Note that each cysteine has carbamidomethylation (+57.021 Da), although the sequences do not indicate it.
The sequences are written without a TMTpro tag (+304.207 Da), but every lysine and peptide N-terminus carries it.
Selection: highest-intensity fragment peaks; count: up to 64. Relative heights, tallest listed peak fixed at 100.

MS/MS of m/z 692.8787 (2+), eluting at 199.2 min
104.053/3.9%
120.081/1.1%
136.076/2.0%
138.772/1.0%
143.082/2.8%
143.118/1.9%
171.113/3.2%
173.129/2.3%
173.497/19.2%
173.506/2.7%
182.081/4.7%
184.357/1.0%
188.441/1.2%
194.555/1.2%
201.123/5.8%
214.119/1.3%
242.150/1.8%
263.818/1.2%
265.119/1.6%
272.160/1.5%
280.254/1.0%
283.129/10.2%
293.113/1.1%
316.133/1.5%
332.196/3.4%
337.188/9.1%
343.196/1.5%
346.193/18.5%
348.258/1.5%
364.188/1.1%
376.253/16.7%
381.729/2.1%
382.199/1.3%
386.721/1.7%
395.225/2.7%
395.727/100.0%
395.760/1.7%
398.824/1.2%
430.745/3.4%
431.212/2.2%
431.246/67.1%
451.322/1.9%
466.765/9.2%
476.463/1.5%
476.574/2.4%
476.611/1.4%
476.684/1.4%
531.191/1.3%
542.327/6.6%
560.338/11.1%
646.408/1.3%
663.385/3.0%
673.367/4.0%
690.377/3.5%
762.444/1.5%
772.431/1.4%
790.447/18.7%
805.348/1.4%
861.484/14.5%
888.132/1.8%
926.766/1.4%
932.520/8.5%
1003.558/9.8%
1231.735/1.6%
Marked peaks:
b5	790.447
b1	376.253
b6	861.484
b3	560.338
y2	283.129
b8	1003.558
b7	932.520
b3-H2O	542.327
y1	182.081
b4-H2O	673.367
imm(M)	104.053
imm(Y)	136.076
internal VAA	242.150
y2-H2O	265.119
a1	348.258
internal AVT	272.160
internal AAVT	343.196
internal PSM	316.133
b5-H2O	772.431
internal AAA	214.119
y3	382.199
y3-H2O	364.188
Proposed peptide: APSMVAAAVTY - very strong, 99%
Mods: only the fixed ones
Theoretical neutral mass: 1383.7393 Da
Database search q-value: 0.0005
Species: Mus musculus
Measured neutral mass: 1383.743 Da

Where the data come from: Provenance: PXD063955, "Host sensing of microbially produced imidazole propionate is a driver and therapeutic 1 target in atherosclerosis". The sample analysed here came from Mus musculus. Cells lysed in 2% SDS/TCEP buffer with protease and phosphatase inhibitors, boiled, clarified; protein digested and analysed by LC-MS/MS on an Orbitrap Fusion, likely isobaric-labelled multiplexes with peptide fractions. The proteins had been digested by trypsin. Acquisition details: instrument Orbitrap Fusion, fragmentation HCD.